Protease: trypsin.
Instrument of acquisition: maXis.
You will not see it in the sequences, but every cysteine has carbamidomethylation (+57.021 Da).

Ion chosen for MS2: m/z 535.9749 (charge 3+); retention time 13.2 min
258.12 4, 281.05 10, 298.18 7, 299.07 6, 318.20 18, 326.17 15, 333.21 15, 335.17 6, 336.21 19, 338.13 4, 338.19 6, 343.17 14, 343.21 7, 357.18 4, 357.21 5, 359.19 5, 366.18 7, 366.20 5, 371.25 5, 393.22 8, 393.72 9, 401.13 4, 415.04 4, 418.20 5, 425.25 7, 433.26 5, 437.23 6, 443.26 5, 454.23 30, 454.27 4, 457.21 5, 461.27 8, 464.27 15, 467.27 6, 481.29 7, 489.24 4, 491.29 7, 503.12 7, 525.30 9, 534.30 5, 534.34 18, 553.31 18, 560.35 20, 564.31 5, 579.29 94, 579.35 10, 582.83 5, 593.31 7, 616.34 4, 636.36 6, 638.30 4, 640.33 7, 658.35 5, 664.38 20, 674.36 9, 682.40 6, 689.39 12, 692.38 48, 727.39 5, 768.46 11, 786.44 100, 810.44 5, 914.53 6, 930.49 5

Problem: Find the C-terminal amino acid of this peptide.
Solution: K (lysine).

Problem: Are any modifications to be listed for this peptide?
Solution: No, nothing to report.

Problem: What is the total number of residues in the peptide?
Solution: Residues: 14.

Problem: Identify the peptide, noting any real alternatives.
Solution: HVVQDLKPEVQVSK
Estimated probability: 0.99

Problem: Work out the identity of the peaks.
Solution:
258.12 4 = ?, 281.05 10 = ?, 298.18 7 = ?, 299.07 6 = ?, 318.20 18 = b3-H2O, 326.17 15 = int. PEV, 333.21 15 = y3, 335.17 6 = ?, 336.21 19 = b3, 338.13 4 = ?, 338.19 6 = ?, 343.17 14 = int. VQD, 343.21 7 = ?, 357.18 4 = ?, 357.21 5 = int. DLK, 359.19 5 = ?, 366.18 7 = ?, 366.20 5 = ?, 371.25 5 = ?, 393.22 8 = ?, 393.72 9 = y7++, 401.13 4 = ?, 415.04 4 = ?, 418.20 5 = ?, 425.25 7 = ?, 433.26 5 = ?, 437.23 6 = ?, 443.26 5 = y4-H2O, 454.23 30 = int. PEVQ, 454.27 4 = int. DLKP, 457.21 5 = ?, 461.27 8 = y4, 464.27 15 = b4, 467.27 6 = ?, 481.29 7 = ?, 489.24 4 = ?, 491.29 7 = ?, 503.12 7 = ?, 525.30 9 = ?, 534.30 5 = ?, 534.34 18 = ?, 553.31 18 = ?, 560.35 20 = y5, 564.31 5 = ?, 579.29 94 = b5, 579.35 10 = ?, 582.83 5 = ?, 593.31 7 = ?, 616.34 4 = ?, 636.36 6 = ?, 638.30 4 = ?, 640.33 7 = ?, 658.35 5 = ?, 664.38 20 = a6, 674.36 9 = b6-H2O, 682.40 6 = ?, 689.39 12 = y6, 692.38 48 = b6, 727.39 5 = ?, 768.46 11 = ?, 786.44 100 = y7, 810.44 5 = ?, 914.53 6 = y8, 930.49 5 = ?

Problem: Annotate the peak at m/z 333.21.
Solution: The peak at m/z 333.21 is y3: the last 3 residues (VSK), charge 1+.